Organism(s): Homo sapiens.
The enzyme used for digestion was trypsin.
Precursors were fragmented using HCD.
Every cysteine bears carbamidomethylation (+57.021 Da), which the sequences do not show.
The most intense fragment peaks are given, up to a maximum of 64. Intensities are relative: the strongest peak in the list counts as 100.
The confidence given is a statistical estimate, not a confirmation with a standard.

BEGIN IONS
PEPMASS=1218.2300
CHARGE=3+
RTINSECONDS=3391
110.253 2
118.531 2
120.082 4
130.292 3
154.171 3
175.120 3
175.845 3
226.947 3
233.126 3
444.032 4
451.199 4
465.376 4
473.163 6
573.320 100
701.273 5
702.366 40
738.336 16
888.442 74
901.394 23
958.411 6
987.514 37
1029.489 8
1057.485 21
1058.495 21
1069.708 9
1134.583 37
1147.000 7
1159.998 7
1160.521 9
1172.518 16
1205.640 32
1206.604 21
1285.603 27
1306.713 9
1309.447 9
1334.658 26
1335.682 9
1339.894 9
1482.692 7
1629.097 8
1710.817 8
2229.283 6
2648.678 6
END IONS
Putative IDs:
1. HAQGGTWYGVDINNEDIADNFEAFVWEPAMVR at M+1 (confidence 70%)
2. HAQGGTWYGVDINN[Deamidated]EDIADNFEAFVWEPAMVR (confidence 10%)
3. HAQGGTWYGVDIN[Deamidated]NEDIADNFEAFVWEPAMVR (confidence 10%)
Protein: T-complex protein 1 subunit eta (CCT7, Q99832)
Residues: 468-499
Organism: Homo sapiens
Interpreted peaks for the leading candidate: F immonium = 120.082; y1 = 175.120; internal TWY = 451.199; internal NNED = 473.163; y5 = 573.320; y6 = 702.366; b7 = 738.336; y7 = 888.442; b8 = 901.394; b9 = 958.411; y8 = 987.514; a10 = 1029.489; b10 = 1057.485; b10 iso1 = 1058.495; y9 = 1134.583; b11 = 1172.518; b12 = 1285.603; y11 = 1334.658; y14 = 1710.817